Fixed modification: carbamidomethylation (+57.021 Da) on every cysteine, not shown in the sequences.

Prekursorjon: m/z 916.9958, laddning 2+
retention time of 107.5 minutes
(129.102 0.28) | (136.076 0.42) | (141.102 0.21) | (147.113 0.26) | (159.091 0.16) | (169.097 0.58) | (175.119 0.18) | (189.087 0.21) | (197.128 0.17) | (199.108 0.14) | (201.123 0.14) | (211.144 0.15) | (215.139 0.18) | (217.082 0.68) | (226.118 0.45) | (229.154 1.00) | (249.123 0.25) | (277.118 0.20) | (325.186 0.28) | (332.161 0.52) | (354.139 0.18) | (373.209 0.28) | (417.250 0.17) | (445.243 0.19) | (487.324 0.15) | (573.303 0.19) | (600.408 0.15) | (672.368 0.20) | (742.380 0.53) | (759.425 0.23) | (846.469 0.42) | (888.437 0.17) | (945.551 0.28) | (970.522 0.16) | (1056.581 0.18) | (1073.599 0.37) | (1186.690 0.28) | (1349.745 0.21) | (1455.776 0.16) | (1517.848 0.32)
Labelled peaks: 147.113 = y_1 +K | 487.324 = y_5 | 600.408 = y_6 +I | 846.469 = y_8 +MD | 945.551 = y_9 +V | 1073.599 = y_10 +Q | 1186.690 = y_11 +L | 1349.745 = y_12 +Y | 1517.848 = y_14 +PA | 759.425 = y_14^2 | 217.082 = b_2 +SE | 888.437 = b_8 | 129.102 = y_1-H2O | 229.154 = y_2-NH3 | 1056.581 = y_10-NH3 | 742.380 = b_7-H2O | 189.087 = a_2 | 141.102 = int PA-CO | 169.097 = int PA | 197.128 = int VP | 332.161 = int PAY | 445.243 = int PAYL | 573.303 = int PAYLQ | 672.368 = int PAYLQV | 136.076 = imm. Y
Assignment: SEVPAYLQVMDIAGLVK
Chance of being right: 99%
Modified residues: none; Formula: C83H137N19O25S; Monoisotopic mass: 1831.9754 Da; Mass error: +0.9 ppm; Share of listed intensity explained: 73%; Backbone bonds with an ion: 10 of 16; Protein: Obg-like ATPase 1 (PANT1444_LOCUS9628, A0A7S0HH91); Protein positions: 81-97; Neutral mass: 1831.977 Da; Order taken from the database: S1-E2, P4-A5, M10-D11, A13-V16

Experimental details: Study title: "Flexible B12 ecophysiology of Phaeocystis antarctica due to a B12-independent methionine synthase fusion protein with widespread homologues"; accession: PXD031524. The sample derives from Phaeocystis antarctica. Protein cleavage by trypsin. Acquisition was done on Q Exactive.